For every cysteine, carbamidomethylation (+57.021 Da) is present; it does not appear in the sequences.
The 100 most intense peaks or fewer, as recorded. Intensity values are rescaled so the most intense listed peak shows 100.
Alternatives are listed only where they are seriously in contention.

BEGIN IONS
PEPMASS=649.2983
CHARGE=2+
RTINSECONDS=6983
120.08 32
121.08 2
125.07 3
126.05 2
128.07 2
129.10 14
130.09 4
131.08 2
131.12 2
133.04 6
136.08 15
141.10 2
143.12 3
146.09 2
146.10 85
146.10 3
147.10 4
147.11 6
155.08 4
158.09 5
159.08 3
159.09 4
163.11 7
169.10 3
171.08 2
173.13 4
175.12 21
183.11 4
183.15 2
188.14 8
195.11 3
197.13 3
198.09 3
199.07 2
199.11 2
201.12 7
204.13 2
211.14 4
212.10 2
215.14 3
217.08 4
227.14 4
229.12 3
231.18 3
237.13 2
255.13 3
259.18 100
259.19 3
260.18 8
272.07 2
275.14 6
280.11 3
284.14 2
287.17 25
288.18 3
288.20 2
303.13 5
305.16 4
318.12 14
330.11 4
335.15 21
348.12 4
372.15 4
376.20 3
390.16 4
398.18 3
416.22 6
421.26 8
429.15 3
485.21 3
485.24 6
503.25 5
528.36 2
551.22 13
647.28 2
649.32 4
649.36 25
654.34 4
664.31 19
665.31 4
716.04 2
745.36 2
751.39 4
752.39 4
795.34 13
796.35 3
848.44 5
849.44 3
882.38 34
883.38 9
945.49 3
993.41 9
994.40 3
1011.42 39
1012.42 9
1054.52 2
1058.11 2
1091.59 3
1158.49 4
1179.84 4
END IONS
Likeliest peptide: [Delta:H(2)C(2)]-LFESMLSECR (high, 85%); else something unlisted (very low, 15%)
Mods: an acetaldehyde adduct on the N-terminus | Share of listed intensity explained: 57% | Cleavages seen: 8 of 9 | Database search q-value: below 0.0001 | Protein match: Signal recognition particle subunit SRP68 (SRP68, Q9UHB9) | Residues: 336-345 | Measured neutral mass: 1296.582 Da
Assignments: y1 175.12; y2 335.15; y4 551.22; y5 664.31; y6 795.34; y6^2 398.18; y7 882.38; y8 1011.42; y9 1158.49; b2 287.17; b3 416.22; b4 503.25; y1-17 158.09; y2-17 318.12; y5-17 647.28; y8-18 993.41; b4-18 485.24; a2 259.18; int. LS-28 173.13; int. LS-18 183.11; int. ES-18 199.07; int. LS 201.12; int. ES 217.08; int. ESM-18 330.11; int. ESM 348.12; F immonium 120.08; C(cam) immonium 133.04; F immonium iso1 121.08; a2 iso1 260.18; b2 iso1 288.18; y5 iso1 665.31; y6 iso1 796.35; y7 iso1 883.38; y8 iso1 1012.42

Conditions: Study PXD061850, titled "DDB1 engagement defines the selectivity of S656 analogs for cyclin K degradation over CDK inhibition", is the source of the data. Material from Homo sapiens was analysed. Recorded for this sample: strain: OCI-AML5; material: cells. Proteolysis was carried out with trypsin. Data were collected with HCD fragmentation on Q Exactive HF.